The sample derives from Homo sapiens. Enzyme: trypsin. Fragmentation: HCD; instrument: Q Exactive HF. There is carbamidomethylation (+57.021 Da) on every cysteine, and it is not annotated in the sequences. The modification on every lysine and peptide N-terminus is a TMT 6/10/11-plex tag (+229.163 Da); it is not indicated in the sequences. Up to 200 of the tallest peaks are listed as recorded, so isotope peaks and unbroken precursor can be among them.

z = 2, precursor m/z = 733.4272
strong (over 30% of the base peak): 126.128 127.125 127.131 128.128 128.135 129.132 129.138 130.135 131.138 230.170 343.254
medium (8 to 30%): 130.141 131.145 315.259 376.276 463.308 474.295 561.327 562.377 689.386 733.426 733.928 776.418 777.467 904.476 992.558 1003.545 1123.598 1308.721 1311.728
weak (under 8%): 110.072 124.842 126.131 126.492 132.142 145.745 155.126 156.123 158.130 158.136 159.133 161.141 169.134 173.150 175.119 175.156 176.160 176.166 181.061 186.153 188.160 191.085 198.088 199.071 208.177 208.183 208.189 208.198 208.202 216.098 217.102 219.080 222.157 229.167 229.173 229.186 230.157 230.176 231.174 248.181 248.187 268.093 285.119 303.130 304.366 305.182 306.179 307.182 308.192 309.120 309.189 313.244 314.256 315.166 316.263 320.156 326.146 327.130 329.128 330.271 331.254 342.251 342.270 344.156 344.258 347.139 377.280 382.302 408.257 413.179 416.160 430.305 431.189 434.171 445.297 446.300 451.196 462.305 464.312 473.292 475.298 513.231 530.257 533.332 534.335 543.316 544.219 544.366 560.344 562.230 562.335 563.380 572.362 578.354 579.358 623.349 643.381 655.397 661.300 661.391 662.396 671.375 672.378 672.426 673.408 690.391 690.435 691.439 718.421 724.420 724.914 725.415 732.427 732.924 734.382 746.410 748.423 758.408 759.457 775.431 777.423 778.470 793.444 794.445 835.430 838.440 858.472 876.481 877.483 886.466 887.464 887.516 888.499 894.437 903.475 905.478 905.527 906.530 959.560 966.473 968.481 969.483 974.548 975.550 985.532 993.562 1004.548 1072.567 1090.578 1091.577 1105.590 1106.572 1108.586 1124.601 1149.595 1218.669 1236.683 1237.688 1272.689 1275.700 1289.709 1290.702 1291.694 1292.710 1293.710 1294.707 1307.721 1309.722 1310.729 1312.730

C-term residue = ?
Lysine [K].

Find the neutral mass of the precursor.
(m/z − 1.00728) × 2 = 1464.840 Da.

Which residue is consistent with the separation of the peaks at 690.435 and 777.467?
The observed gap, 87.032, agrees with the residue mass of serine (S), 87.032.

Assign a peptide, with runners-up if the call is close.
IMSQSQVSK 99%

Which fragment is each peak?
y1 (376.276), y2 (463.308), y3 (562.377), y4 (690.435), y5 (777.467), y6 (905.527), y7 (992.558), y8 (1123.598), b1 (343.254), b2 (474.295), b3 (561.327), b4 (689.386), b5 (776.418), b6 (904.476), b7 (1003.545), b8 (1090.578), y2-H2O (445.297), y3-H2O (544.366), y4-H2O (672.426), y4-NH3 (673.408), y5-H2O (759.457), y6-H2O (887.516), y6-NH3 (888.499), y7-H2O (974.548), y8-H2O (1105.590), y8-NH3 (1106.572), b3-H2O (543.316), b4-H2O (671.375), b5-H2O (758.408), b6-H2O (886.466), b7-H2O (985.532), b8-H2O (1072.567), a1 (315.259), a2 (446.300), a3 (533.332), a4 (661.391), a5 (748.423), a6 (876.481), a7 (975.550), p-H2O²⁺ (724.420), p-NH3²⁺ (724.914), p²⁺ (733.426), internal-MS-CO (191.085), internal-SQ-H2O (198.088), internal-SQ (216.098), internal-MS (219.080), internal-SQS-H2O (285.119), internal-SQS (303.130), internal-SQV (315.166), internal-QSQ-H2O (326.146), internal-MSQ-H2O (329.128), internal-QSQ (344.156), internal-MSQ (347.139), internal-SQSQ (431.189), internal-MSQS (434.171), cleaved tag (230.170), tag reporter (126.128), tag reporter (126.131), tag reporter (127.125), tag reporter (127.131), tag reporter (128.128), tag reporter (128.135), tag reporter (129.132), tag reporter (129.138), tag reporter (130.135), tag reporter (130.141), tag reporter (131.138), tag reporter (131.145), tag reporter iso1 (132.142), internal-SQ iso1 (217.102), cleaved tag iso1 (231.174), a1 iso1 (316.263), b1 iso1 (344.258), y1 iso1 (377.280), y2 iso1 (464.312), b2 iso1 (475.298), a3 iso1 (534.335), b3 iso1 (562.335), y3 iso1 (563.380), a4 iso1 (662.396), b4-H2O iso1 (672.378), b4 iso1 (690.391), y4 iso1 (691.439), p-NH3²⁺ iso1 (725.415), p²⁺ iso1 (733.928), b5 iso1 (777.423), y5 iso1 (778.470), a6 iso1 (877.483), b6-H2O iso1 (887.464), b6 iso1 (905.478), y6 iso1 (906.530), y7 iso1 (993.562), b7 iso1 (1004.548), b8 iso1 (1091.577), y8 iso1 (1124.601)

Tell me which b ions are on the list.
b1, b2, b3, b4, b5, b6, b7 and b8.

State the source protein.
Double-strand break repair protein MRE11 (MRE11, P49959), residues 674 to 682.